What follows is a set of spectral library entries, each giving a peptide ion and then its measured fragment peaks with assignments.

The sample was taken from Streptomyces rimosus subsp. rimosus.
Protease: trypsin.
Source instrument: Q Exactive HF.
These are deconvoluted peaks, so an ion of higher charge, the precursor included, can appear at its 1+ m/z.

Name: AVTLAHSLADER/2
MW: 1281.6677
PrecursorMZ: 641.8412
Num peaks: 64
102.056 11 imm(E)
110.072 32 imm(H)
120.081 7
129.103 12
143.118 26 a2
147.113 9
169.134 9
171.113 22 b2
175.120 31 y1
187.145 8 internal TL-CO
191.087 5
197.129 14 internal TL-H2O
201.088 12
201.123 9 internal VT
209.104 7 internal AH
215.139 6 internal TL
231.098 6
241.083 11
244.166 7 a3
246.181 8
254.150 20 b3-H2O
259.093 7
272.161 31 b3
280.166 12
286.140 6
298.177 26
304.163 88 y2
345.250 12
353.220 5
367.235 9 b4-H2O
369.252 11
370.125 9
379.235 29
385.245 5 b4
397.246 49
441.162 8
446.298 17
460.234 18
468.320 9
496.316 23
524.249 8
603.311 12 y5
613.347 6
624.308 6
680.324 9
681.320 18
690.344 41 y6
751.357 9
752.359 18
809.393 6 y7-H2O
809.409 9
822.393 5
823.393 13
827.403 71 y7
888.424 5
894.432 9
898.440 58 y8
963.505 5
979.520 9 b10
1011.527 21 y9
1112.573 36 y10
1264.666 8
1281.672 100
1724.895 6
Conf.: confident, 99%

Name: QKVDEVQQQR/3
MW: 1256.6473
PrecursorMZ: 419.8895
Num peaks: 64
101.072 60 a1
102.056 20 imm(E)
110.072 25
112.087 16 imm(R-NH3)
129.066 15
129.102 36
130.050 6
147.113 8
149.024 53
158.092 9 y1-NH3
167.034 9
171.138 28
175.119 58 y1
183.114 8
183.149 9
222.125 7
239.115 6
239.151 9 b2-H2O
240.099 11
240.135 18 b2-NH3
267.109 7
272.172 17
303.178 27 y2
314.186 7
318.180 10
320.674 7
321.192 12
339.203 13 b3-NH3
344.146 8 internal VDE
351.167 9
355.209 14
396.197 8
397.188 6
413.226 10 y3-H2O
414.209 17
431.237 94 y3
453.248 7 b4-H2O
454.228 17 b4-NH3
507.289 10
508.216 11
508.281 11
525.240 13
541.286 32 y4-H2O
542.270 96 b9^2+
559.296 100 y4
565.263 10
571.297 19
582.290 22 b5-H2O
583.277 23 b5-NH3
600.301 13 b5
618.325 15
626.366 8
627.366 28
636.336 18
640.336 7
653.359 29
654.341 7
660.313 11
681.354 9 b6-H2O
682.346 7 b6-NH3
724.311 11
724.421 22
1148.629 6
1192.658 38
Conf.: confident, 99%

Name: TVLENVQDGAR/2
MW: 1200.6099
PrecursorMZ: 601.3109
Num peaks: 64
84.045 5 imm(E-H2O)
84.082 9
86.097 42 imm(L/I)
101.072 10 imm(Q)
102.056 9 imm(E)
110.072 24
115.087 5
128.108 3
129.103 21
130.050 5
130.087 4
136.076 4
147.113 6
156.077 10
158.093 5 y1-NH3
159.077 5
171.113 4
173.129 100 a2
175.120 33 y1
185.092 7
201.124 52 b2
213.088 6
215.140 12 internal LE-CO
230.114 4
235.120 12
239.151 14
241.082 9
243.135 15 internal LE
244.093 4 internal EN
244.166 4
253.130 19
256.178 6
259.093 5
260.198 5
274.188 5
303.178 34 y3
314.208 7 b3
342.131 13
357.179 8 internal LEN
360.141 7
418.206 8 y4
428.261 4
443.181 4
468.262 3
486.298 11
494.189 3
529.241 5 y5-NH3
546.265 24 y5
555.366 4
583.284 9
645.332 13 y6
701.433 7
742.341 4
759.376 43 y7
800.463 5
870.402 4 y8-H2O
871.382 4
882.472 14
888.419 46 y8
901.512 5
916.439 9
946.471 7
1001.503 72 y9
1137.640 76
Conf.: confident, 99%

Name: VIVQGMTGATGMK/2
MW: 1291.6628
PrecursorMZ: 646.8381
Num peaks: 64
101.072 12 imm(Q)
104.054 7 imm(M)
110.072 19
115.087 3
117.103 12
120.081 11
129.103 10 y1-H2O
130.087 3 y1-NH3
136.076 6
147.113 8 y1
155.082 4
158.093 3
169.134 4
175.120 12
185.166 100 a2
187.145 11
201.124 5
207.125 3
211.108 8
213.160 88 b2
215.139 7
226.119 4
228.135 19 internal VQ
235.120 5
285.157 9 internal VQG
290.147 9
312.154 5
312.229 8 b3
335.176 12 y3
341.219 4 internal IVQ
390.213 5
436.224 21 y4
484.326 11
501.215 3
507.260 7 y5
519.249 4
564.283 24 y6
581.378 10
601.295 3
602.302 5
665.331 29 y7
669.270 3
682.316 4
738.357 6
769.351 4
787.496 6
796.368 12 y8
802.356 3
815.492 10
835.377 6 y9-H2O
853.393 92 y9
928.578 3
937.416 3
946.419 7
963.441 27 y10-H2O
964.427 37 y10-NH3
981.452 33 y10
1008.457 7
1013.489 4
1045.487 6
1062.506 4 y11-H2O
1080.521 45 y11
1121.544 4
1227.618 4
Conf.: confident, 99%

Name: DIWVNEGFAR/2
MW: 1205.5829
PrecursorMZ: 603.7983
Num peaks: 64
84.045 6 imm(E-H2O)
84.082 5
86.097 69 imm(L/I)
101.072 10
102.055 6 imm(E)
110.072 20
115.086 3
120.081 12 imm(F)
129.102 9
130.065 7
132.080 3
136.076 12
141.102 6
143.118 6
147.112 5
156.101 3
158.092 4 y1-NH3
159.092 100 imm(W)
169.096 5
169.133 3
170.059 5
171.112 5
175.119 32 y1
183.112 4
183.149 3
185.165 12
186.124 4
187.086 5
191.095 3
197.127 4
199.180 3
201.124 63 a2
213.159 8
226.118 4
229.117 15 b2
241.134 7
243.133 3
246.157 10 y2
258.161 20
260.139 6
262.139 3
286.152 5
288.136 6
345.155 3
371.189 6
373.170 5
390.198 4
415.200 8 b3
432.234 3 y4-H2O
450.247 18 y4
504.237 4
539.305 4
573.284 5
579.290 12 y5
586.282 7
676.302 5 y6-NH3
693.333 70 y6
727.384 7
741.376 3
775.376 4 y7-NH3
792.400 54 y7
978.482 42 y8
1012.506 4
1141.546 3
Conf.: confident, 99%

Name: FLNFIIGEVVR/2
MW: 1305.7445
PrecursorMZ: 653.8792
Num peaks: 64
102.056 4 imm(E)
110.072 5
120.081 87 imm(F)
129.103 2
136.076 7
158.093 2 y1-NH3
159.077 2 internal GE-CO
159.092 3
171.113 3 internal IG
173.129 2
175.120 21 y1
187.072 4 internal GE
199.144 2 internal VV
200.140 4 internal LN-CO
215.139 2
217.099 3
228.135 11 internal LN
233.165 67 a2
234.124 20 internal NF-CO
257.161 5 y2-NH3
261.160 38 b2
262.120 16 internal NF
274.188 3 y2
286.140 5 internal GEV
299.172 2
300.156 4 internal IGE
301.229 3
329.223 3
330.183 5
347.209 3 a3
356.232 2 y3-NH3
357.190 2 b3-H2O
358.176 4 b3-NH3
363.207 2
369.224 2
373.255 10 y3
375.204 56 b3
385.206 2
399.224 4 internal IGEV
403.197 2
443.267 6
471.262 3
477.252 4
488.288 3 internal LNFI
494.279 10 a4
502.301 5 y4
505.247 2 b4-NH3
522.274 12 b4
542.292 2 y5-NH3
559.322 54 y5
567.327 12
590.338 8
607.366 3 a5
635.355 3 b5
672.406 100 y6
785.490 67 y7
932.559 41 y8
942.542 3
983.504 3
1029.576 9 y9-NH3
1046.602 70 y9
1057.571 3
1159.688 5 y10
1170.656 5
Conf.: confident, 99%